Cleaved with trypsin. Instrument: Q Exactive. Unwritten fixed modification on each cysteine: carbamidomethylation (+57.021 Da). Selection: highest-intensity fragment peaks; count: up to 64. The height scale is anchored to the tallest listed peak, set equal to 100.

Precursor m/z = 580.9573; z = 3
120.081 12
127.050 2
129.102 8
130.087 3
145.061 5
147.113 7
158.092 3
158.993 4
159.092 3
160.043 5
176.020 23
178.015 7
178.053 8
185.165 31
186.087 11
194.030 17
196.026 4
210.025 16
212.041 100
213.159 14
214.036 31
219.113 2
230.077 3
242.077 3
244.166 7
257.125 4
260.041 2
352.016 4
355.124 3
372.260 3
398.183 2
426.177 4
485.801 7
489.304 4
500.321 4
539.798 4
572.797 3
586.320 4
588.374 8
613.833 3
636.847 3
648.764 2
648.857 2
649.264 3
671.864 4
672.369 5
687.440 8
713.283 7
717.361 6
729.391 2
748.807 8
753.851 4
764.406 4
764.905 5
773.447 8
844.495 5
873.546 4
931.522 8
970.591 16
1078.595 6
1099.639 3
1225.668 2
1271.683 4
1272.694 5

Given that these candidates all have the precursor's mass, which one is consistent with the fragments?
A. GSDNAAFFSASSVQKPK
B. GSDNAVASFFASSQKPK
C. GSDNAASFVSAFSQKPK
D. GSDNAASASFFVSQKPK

Option A. Ion types: b and y; matched: 12 for A, 6 for B, 7 for C and 7 for D.

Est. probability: 0.99
Assignments: immonium F 120.08; b2-H2O 127.05; y1-H2O 129.10; y1-NH3 130.09; b2 145.06; y1 147.11; b3-H2O 242.08; y2 244.17; y3 372.26; y4 500.32; y10²⁺ 539.80; y12²⁺ 648.86; y7 773.45; y8 844.50; y9 931.52; y10 1078.60; y11 1225.67